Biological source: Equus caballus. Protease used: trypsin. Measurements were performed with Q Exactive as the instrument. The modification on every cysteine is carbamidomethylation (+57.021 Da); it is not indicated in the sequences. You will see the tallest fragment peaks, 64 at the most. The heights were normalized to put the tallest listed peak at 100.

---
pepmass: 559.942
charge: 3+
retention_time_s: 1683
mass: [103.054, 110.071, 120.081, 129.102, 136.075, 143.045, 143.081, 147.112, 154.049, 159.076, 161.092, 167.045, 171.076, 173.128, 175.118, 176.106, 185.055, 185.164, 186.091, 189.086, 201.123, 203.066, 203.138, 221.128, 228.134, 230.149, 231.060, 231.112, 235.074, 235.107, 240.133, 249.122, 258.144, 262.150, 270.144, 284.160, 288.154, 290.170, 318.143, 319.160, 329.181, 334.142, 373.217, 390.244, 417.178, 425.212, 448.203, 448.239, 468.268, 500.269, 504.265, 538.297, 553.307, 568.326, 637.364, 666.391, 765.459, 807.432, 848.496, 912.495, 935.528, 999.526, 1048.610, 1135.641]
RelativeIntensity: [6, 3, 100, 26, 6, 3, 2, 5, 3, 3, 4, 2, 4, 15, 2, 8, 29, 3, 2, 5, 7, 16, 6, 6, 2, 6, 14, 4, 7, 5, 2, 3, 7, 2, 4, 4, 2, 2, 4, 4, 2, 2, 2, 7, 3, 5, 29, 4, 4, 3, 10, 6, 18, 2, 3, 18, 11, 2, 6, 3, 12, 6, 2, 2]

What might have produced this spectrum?
#1 DDFTSLSM[Oxidation]VLYSRK 99%

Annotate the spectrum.
y1 +K (147.11), y3 +SR (390.24), y4 +Y (553.31), y5 +L (666.39), y6 +V (765.46), y7 +M[Oxidation] (912.50), y8 +S (999.53), y8 2+ (500.27), b2 +DD (231.06), y1-H2O (129.10), y3-NH3 (373.22), y7-CH4SO (848.50), y7-NH3 2+ (448.24), y8-CH4SO (935.53), y8-CH4SO 2+ (468.27), y9-CH4SO (1048.61), y10-CH4SO (1135.64), a2 (203.07), int TS-CO (161.09), int TS-H2O (171.08), int SL-CO (173.13), int TS (189.09), int SL (201.12), int FT-CO (221.13), int FT-H2O (231.11), int SM[Oxidation] (235.07), int FT (249.12), int SLS-H2O (270.14), int SLS (288.15), int SM[Oxidation]V (334.14), imm(F) (120.08), imm(Y) (136.08)